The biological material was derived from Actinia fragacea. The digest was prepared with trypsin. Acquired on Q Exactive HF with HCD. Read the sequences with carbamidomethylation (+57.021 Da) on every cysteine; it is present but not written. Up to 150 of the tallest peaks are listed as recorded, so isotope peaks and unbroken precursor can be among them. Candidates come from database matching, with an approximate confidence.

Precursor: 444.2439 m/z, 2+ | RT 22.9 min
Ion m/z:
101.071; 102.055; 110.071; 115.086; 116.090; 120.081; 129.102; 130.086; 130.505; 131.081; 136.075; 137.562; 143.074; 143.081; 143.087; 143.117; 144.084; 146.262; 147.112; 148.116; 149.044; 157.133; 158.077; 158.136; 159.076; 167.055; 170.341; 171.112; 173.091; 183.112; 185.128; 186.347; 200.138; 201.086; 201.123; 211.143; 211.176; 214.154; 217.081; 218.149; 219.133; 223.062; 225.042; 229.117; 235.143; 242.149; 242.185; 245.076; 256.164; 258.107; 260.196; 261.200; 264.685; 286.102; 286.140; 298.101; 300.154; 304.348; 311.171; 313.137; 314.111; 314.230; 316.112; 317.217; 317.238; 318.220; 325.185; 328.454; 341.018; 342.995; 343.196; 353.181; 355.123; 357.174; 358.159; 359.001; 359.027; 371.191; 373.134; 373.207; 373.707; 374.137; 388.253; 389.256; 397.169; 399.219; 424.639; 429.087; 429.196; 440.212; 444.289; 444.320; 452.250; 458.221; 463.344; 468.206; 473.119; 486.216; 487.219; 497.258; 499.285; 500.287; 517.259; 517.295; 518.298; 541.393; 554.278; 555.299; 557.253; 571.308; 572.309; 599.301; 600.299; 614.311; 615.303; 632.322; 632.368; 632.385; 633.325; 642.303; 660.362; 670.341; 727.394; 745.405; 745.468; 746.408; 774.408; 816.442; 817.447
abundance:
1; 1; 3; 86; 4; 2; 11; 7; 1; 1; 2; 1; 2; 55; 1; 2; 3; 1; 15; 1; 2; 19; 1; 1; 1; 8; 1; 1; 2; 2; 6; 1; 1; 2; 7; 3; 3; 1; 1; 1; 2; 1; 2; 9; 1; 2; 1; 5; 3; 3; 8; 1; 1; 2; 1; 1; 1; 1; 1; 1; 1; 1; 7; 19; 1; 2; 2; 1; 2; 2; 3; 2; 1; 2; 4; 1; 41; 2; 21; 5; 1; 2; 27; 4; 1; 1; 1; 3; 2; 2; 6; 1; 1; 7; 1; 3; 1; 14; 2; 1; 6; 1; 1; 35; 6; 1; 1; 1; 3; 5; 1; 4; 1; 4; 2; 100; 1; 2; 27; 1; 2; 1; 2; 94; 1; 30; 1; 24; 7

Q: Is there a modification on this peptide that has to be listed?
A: No, none to report.

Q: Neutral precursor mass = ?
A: The expression (m/z − 1.00728) × 2 evaluates to 886.473 Da.

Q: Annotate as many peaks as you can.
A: y1 147.11, y2 260.20, y3 317.22, y4 388.25, y5 517.30, y6 632.32, y7 745.41, y7++ 373.21, y8 816.44, b2 143.08, b3 256.16, b4 371.19, y1-H2O 129.10, y1-NH3 130.09, y2-H2O 242.19, y5-H2O 499.29, y6-H2O 614.31, y7-H2O 727.39, b4-H2O 353.18, a2 115.09, a4 343.20, internal GI-CO 143.12, internal AL-CO 157.13, internal GI 171.11, internal EA-CO 173.09, internal AL 185.13, internal EA 201.09, internal LD-CO 201.12, internal DE-CO 217.08, internal LD 229.12, internal AGI 242.15, internal DE 245.08, internal EAG 258.11, internal DEA-H2O 298.10, internal ALD 300.15, internal DEA 316.11, internal LDE 358.16, internal DEAG 373.13, internal ALDE 429.20, imm E 102.06, a2 isotope 116.09, b2 isotope 144.08, y1 isotope 148.12, internal AL-CO isotope 158.14, y2 isotope 261.20, y3 isotope 318.22, y7++ isotope 373.71, internal DEAG isotope 374.14, y4 isotope 389.26, y5-H2O isotope 500.29, y5 isotope 518.30, y6 isotope 633.33, y7 isotope 746.41, y8 isotope 817.45

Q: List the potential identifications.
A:
  AALDEAGIK 99%

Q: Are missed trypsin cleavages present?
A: Zero.

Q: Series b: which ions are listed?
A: b2, b3 and b4.

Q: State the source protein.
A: Betaine--homocysteine S-methyltransferase 1-like isoform X1 (LOC116297504, A0A6P8I1E8, Actinia tenebrosa), residues 226 to 234 (shared; other genes: 2).